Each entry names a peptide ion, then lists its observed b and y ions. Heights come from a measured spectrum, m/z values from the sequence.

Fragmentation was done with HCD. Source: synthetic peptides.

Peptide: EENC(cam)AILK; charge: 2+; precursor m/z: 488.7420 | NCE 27
moz:147.113; i:909; id:y(1),
moz:259.092; i:120; id:b(2),
moz:260.197; i:999; id:y(2),
moz:302.678; i:30; id:y(5)++,
moz:359.699; i:250; id:y(6)++,
moz:373.281; i:380; id:y(3),
moz:424.221; i:20; id:y(7)++,
moz:444.318; i:490; id:y(4),
moz:604.349; i:460; id:y(5),
moz:717.287; i:20; id:b(6),
moz:718.392; i:849; id:y(6),
moz:847.434; i:60; id:y(7)

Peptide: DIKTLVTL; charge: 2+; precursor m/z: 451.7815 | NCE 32
moz:132.102; i:959; id:y(1),
moz:229.118; i:60; id:b(2),
moz:233.150; i:999; id:y(2),
moz:357.213; i:110; id:b(3),
moz:458.261; i:250; id:b(4),
moz:571.345; i:380; id:b(5),
moz:670.413; i:280; id:b(6),
moz:674.445; i:210; id:y(6),
moz:771.461; i:70; id:b(7)

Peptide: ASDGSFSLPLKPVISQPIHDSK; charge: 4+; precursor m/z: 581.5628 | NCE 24
moz:147.113; i:13; id:y(1),
moz:159.076; i:721; id:b(2),
moz:234.145; i:253; id:y(2),
moz:274.103; i:89; id:b(3),
moz:331.125; i:63; id:b(4),
moz:348.687; i:215; id:y(6)++,
moz:349.172; i:25; id:y(3),
moz:407.559; i:25; id:y(11)+++,
moz:412.717; i:13; id:y(7)++,
moz:418.157; i:51; id:b(5),
moz:456.233; i:89; id:y(8)++,
moz:486.231; i:76; id:y(4),
moz:512.775; i:51; id:y(9)++,
moz:520.303; i:190; id:y(14)+++,
moz:557.998; i:63; id:y(15)+++,
moz:562.309; i:13; id:y(10)++,
moz:565.225; i:13; id:b(6),
moz:587.009; i:114; id:y(16)+++,
moz:599.315; i:25; id:y(5),
moz:610.835; i:126; id:y(11)++,
moz:636.031; i:367; id:y(17)+++,
moz:650.351; i:25; id:b(13)++,
moz:652.257; i:38; id:b(7),
moz:659.026; i:25; id:b(19)+++,
moz:665.042; i:190; id:y(18)+++,
moz:674.883; i:51; id:y(12)++,
moz:684.049; i:506; id:y(19)+++,
moz:696.367; i:582; id:y(6),
moz:697.369; i:228; id:b(20)+++,
moz:706.893; i:13; id:b(14)++,
moz:722.392; i:999; id:y(20)+++,
moz:731.425; i:13; id:y(13)++,
moz:751.402; i:367; id:y(21)+++,
moz:765.341; i:25; id:b(8),
moz:779.951; i:860; id:y(14)++,
moz:824.426; i:25; id:y(7),
moz:836.493; i:101; id:y(15)++,
moz:880.009; i:228; id:y(16)++,
moz:911.458; i:76; id:y(8),
moz:953.543; i:63; id:y(17)++,
moz:997.060; i:13; id:y(18)++,
moz:1024.542; i:25; id:y(9),
moz:1220.663; i:63; id:y(11)

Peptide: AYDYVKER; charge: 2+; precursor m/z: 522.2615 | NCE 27
moz:175.119; i:140; id:y(1),
moz:235.108; i:370; id:b(2),
moz:304.162; i:110; id:y(2),
moz:347.698; i:210; id:y(5)++,
moz:350.135; i:440; id:b(3),
moz:405.211; i:679; id:y(6)++,
moz:432.257; i:380; id:y(3),
moz:486.743; i:699; id:y(7)++,
moz:513.198; i:70; id:b(4),
moz:531.325; i:420; id:y(4),
moz:612.266; i:40; id:b(5),
moz:694.388; i:410; id:y(5),
moz:809.415; i:999; id:y(6),
moz:869.404; i:30; id:b(7),
moz:972.479; i:50; id:y(7)

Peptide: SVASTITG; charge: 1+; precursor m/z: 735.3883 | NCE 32
moz:177.087; i:194; id:y(2),
moz:187.108; i:694; id:b(2),
moz:258.145; i:999; id:b(3),
moz:290.171; i:97; id:y(3),
moz:345.177; i:125; id:b(4),
moz:391.219; i:28; id:y(4),
moz:446.225; i:125; id:b(5),
moz:559.309; i:69; id:b(6),
moz:660.356; i:55; id:b(7)

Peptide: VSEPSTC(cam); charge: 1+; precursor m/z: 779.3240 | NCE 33
moz:179.048; i:180; id:y(1),
moz:187.108; i:30; id:b(2),
moz:280.096; i:390; id:y(2),
moz:316.150; i:20; id:b(3),
moz:367.128; i:120; id:y(3),
moz:413.203; i:20; id:b(4),
moz:464.181; i:999; id:y(4),
moz:500.235; i:30; id:b(5),
moz:593.224; i:50; id:y(5)

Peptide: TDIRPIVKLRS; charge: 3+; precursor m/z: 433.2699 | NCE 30
moz:106.050; i:30; id:y(1),
moz:217.082; i:140; id:b(2),
moz:243.637; i:20; id:b(4)++,
moz:252.169; i:60; id:y(4)++,
moz:262.151; i:20; id:y(2),
moz:292.164; i:100; id:b(5)++,
moz:301.703; i:40; id:y(5)++,
moz:348.706; i:20; id:b(6)++,
moz:375.235; i:310; id:y(3),
moz:398.240; i:20; id:b(7)++,
moz:406.771; i:60; id:y(7)++,
moz:484.822; i:150; id:y(8)++,
moz:486.267; i:60; id:b(4),
moz:503.330; i:470; id:y(4),
moz:541.364; i:999; id:y(9)++,
moz:583.320; i:20; id:b(5),
moz:598.877; i:749; id:y(10)++,
moz:602.398; i:180; id:y(5),
moz:696.404; i:180; id:b(6),
moz:715.482; i:10; id:y(6),
moz:795.472; i:60; id:b(7),
moz:812.535; i:90; id:y(7)

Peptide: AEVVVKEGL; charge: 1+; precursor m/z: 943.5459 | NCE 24
moz:300.155; i:140; id:b(3),
moz:399.224; i:480; id:b(4),
moz:446.261; i:519; id:y(4),
moz:498.292; i:519; id:b(5),
moz:545.329; i:250; id:y(5),
moz:626.387; i:130; id:b(6),
moz:644.398; i:80; id:y(6),
moz:743.466; i:70; id:y(7),
moz:755.430; i:999; id:b(7),
moz:812.451; i:300; id:b(8)

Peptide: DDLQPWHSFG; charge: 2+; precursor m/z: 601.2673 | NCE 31
moz:223.108; i:30; id:y(2),
moz:231.061; i:340; id:b(2),
moz:310.140; i:20; id:y(3),
moz:344.145; i:390; id:b(3),
moz:365.669; i:20; id:y(6)++,
moz:447.199; i:400; id:y(4),
moz:472.204; i:70; id:b(4),
moz:490.217; i:40; id:b(8)++,
moz:633.278; i:70; id:y(5),
moz:730.331; i:999; id:y(6),
moz:858.389; i:30; id:y(7),
moz:971.473; i:20; id:y(8)

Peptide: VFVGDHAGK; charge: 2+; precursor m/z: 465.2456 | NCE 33
moz:147.113; i:220; id:y(1),
moz:204.134; i:70; id:y(2),
moz:247.144; i:509; id:b(2),
moz:275.171; i:160; id:y(3),
moz:342.177; i:90; id:y(7)++,
moz:412.230; i:280; id:y(4),
moz:415.711; i:60; id:y(8)++,
moz:527.257; i:70; id:y(5),
moz:584.279; i:699; id:y(6),
moz:683.347; i:999; id:y(7),
moz:830.416; i:340; id:y(8)

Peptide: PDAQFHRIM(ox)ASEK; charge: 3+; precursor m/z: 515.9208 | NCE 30
moz:147.113; i:276; id:y(1),
moz:213.087; i:310; id:b(2),
moz:284.124; i:138; id:b(3),
moz:412.183; i:69; id:b(4),
moz:425.726; i:103; id:y(7)++,
moz:434.225; i:69; id:y(4),
moz:483.251; i:69; id:b(8)++,
moz:494.256; i:172; id:y(8)++,
moz:556.769; i:34; id:b(9)++,
moz:567.790; i:207; id:y(9)++,
moz:592.287; i:69; id:b(10)++,
moz:631.819; i:138; id:y(10)++,
moz:667.338; i:655; id:y(11)++,
moz:694.344; i:34; id:y(6),
moz:700.325; i:172; id:b(12)++,
moz:724.851; i:999; id:y(12)++,
moz:1134.572; i:34; id:y(9)

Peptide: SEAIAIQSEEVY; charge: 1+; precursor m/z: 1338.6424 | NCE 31
moz:182.081; i:20; id:y(1),
moz:217.082; i:220; id:b(2),
moz:281.150; i:20; id:y(2),
moz:288.119; i:809; id:b(3),
moz:401.203; i:380; id:b(4),
moz:472.240; i:999; id:b(5),
moz:585.324; i:270; id:b(6),
moz:713.383; i:80; id:b(7),
moz:754.325; i:40; id:y(6),
moz:800.415; i:50; id:b(8),
moz:929.457; i:30; id:b(9),
moz:1058.500; i:40; id:b(10),
moz:1157.568; i:30; id:b(11)

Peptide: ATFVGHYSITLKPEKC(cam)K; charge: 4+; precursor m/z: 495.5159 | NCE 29
moz:147.113; i:80; id:y(1),
moz:173.092; i:250; id:b(2),
moz:307.143; i:60; id:y(2),
moz:320.160; i:20; id:b(3),
moz:331.171; i:70; id:y(5)++,
moz:395.218; i:50; id:y(6)++,
moz:435.238; i:20; id:y(3),
moz:451.760; i:10; id:y(7)++,
moz:456.251; i:10; id:y(11)+++,
moz:501.938; i:100; id:y(12)+++,
moz:502.284; i:190; id:y(8)++,
moz:520.945; i:330; id:y(13)+++,
moz:553.968; i:470; id:y(14)+++,
moz:558.826; i:20; id:y(9)++,
moz:602.342; i:100; id:y(10)++,
moz:602.991; i:999; id:y(15)+++,
moz:611.650; i:20; id:b(16)+++,
moz:636.673; i:230; id:y(16)+++,
moz:661.334; i:320; id:y(5),
moz:683.874; i:160; id:y(11)++,
moz:752.403; i:70; id:y(12)++,
moz:780.914; i:350; id:y(13)++,
moz:789.429; i:40; id:y(6),
moz:830.448; i:80; id:y(14)++,
moz:902.513; i:20; id:y(7)

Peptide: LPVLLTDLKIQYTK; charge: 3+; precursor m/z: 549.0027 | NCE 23
moz:211.144; i:258; id:b(2),
moz:310.213; i:129; id:b(3),
moz:423.297; i:64; id:b(4),
moz:447.276; i:999; id:y(7)++,
moz:536.381; i:32; id:b(5),
moz:555.314; i:129; id:y(9)++,
moz:611.856; i:258; id:y(10)++,
moz:652.366; i:64; id:y(5),
moz:668.398; i:387; id:y(11)++,
moz:717.932; i:741; id:y(12)++,
moz:752.455; i:226; id:b(7),
moz:766.458; i:580; id:y(13)++